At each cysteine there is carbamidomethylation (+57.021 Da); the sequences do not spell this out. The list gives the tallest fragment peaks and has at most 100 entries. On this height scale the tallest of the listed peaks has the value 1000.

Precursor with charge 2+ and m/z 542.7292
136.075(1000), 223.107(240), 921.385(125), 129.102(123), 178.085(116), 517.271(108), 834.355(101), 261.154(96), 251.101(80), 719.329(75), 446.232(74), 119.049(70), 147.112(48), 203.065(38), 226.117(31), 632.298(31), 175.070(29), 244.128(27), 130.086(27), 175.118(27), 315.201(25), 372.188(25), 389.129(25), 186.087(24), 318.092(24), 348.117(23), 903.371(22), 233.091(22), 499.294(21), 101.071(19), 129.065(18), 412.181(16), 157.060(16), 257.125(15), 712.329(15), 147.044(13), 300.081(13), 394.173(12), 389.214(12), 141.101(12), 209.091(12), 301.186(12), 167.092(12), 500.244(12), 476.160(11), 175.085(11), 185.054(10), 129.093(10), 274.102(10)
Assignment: YSDSDAGQNK
ID confidence: very high
Other candidates: none found
Modifications: none | Elemental formula: C43H65N13O20 | Calculated monoisotopic mass: 1083.4469 Da | Matched intensity: 85% | Cleavages seen: 9 of 9 | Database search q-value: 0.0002 | Order not fixed by the main ion series: none
Fragment matches:
ion	m/z
y1	147.112
y2	261.154
y3	389.214
y4	446.232
y5	517.271
y6	632.298
y7	719.329
y8	834.355
y9	921.385
b2	251.101
y1-H2O	129.102
y1-NH3	130.086
y2-NH3	244.128
y3-NH3	372.188
y5-NH3	500.244
y9-H2O	903.371
b2-H2O	233.091
b3-H2O	348.117
a2	223.107
internal AG	129.065
internal SD-CO	175.070
internal SD-H2O	185.054
internal GQ	186.087
internal SD	203.065
internal AGQ	257.125
internal SDA	274.102
internal DSD-H2O	300.081
internal DSD	318.092
internal DSDA	389.129
Imm-Q	101.071
Imm-Y	136.075

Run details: The proteins were cleaved with trypsin. For these measurements the instrument was Q Exactive HF and fragmentation was done by HCD.